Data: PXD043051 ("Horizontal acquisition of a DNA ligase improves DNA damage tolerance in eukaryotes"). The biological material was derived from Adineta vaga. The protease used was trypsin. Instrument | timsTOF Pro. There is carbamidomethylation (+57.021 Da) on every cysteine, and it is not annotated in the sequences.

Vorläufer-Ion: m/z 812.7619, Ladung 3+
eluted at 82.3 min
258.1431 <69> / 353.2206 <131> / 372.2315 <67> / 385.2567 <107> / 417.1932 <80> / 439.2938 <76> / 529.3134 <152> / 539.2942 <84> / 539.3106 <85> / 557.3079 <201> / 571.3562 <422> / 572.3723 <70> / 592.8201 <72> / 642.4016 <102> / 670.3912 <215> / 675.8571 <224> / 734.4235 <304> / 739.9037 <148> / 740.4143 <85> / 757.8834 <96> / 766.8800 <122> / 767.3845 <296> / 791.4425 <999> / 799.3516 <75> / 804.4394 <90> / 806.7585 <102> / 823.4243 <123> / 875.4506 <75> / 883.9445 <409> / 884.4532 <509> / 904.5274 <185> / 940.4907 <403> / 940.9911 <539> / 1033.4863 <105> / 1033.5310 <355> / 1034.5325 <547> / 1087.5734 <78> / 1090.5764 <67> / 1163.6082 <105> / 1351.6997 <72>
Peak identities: 385.2567 is y3, 571.3562 is y5, 734.4235 is y6, 791.4425 is y7, 904.5274 is y8, 675.8571 is y12++, 739.9037 is y13++, 883.9445 is y15++, 940.4907 is y16++, 1033.5310 is y17++, 258.1431 is b3, 557.3079 is b5, 670.3912 is b6, 766.8800 is b13++, 823.4243 is b14++, 353.2206 is b4-H2O, 539.2942 is b5-H2O, 757.8834 is b13-H2O++, 529.3134 is a5, 642.4016 is a6, 806.7585 is prec-H2O+++, 417.1932 is int. CQK, 884.4532 is y15++ iso1, 940.9911 is y16++ iso1
First choice: LGSLWLCQKPSFDIGYSVPLR
Reliability: confident
Modifications: only the fixed ones; Precursor error: -1.3 ppm; Matched intensity: 76%; Bond coverage: 11 of 20; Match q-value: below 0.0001; Measured neutral mass: 2435.264 Da